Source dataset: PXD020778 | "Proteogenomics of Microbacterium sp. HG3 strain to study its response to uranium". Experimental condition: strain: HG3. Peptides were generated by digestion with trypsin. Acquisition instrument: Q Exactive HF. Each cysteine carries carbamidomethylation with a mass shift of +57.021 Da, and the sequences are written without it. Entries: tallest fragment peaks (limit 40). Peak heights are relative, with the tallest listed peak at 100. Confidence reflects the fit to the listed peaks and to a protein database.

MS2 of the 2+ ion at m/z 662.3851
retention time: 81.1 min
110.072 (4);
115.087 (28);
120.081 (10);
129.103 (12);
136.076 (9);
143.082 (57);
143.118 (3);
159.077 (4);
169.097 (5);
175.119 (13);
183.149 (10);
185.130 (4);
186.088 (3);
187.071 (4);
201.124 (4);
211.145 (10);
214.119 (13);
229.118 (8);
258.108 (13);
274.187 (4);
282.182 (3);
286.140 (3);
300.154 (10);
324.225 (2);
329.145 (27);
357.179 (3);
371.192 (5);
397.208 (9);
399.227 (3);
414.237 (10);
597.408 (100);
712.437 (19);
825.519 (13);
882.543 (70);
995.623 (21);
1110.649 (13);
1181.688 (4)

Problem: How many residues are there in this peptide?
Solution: Residues: 13.

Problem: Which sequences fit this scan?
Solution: {"AAADLGLDPLIVR": "99%"}

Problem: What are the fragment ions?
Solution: 115.087 a2 | 143.082 b2 | 159.077 internal AD-CO | 175.119 y1 | 183.149 internal PL-CO | 187.071 internal AD | 201.124 internal DL-CO | 211.145 internal PL | 214.119 b3 | 229.118 internal DL | 258.108 internal AAD | 274.187 y2 | 286.140 internal DLG | 300.154 internal ADL | 329.145 b4 | 357.179 internal ADLG | 371.192 internal AADL | 399.227 internal DLGL | 597.408 y5 | 712.437 y6 | 825.519 y7 | 882.543 y8 | 995.623 y9 | 1110.649 y10 | 1181.688 y11

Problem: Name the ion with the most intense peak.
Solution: Ion: y5. m/z: 597.408. Corresponds to the last 5 residues (PLIVR), charge 1+.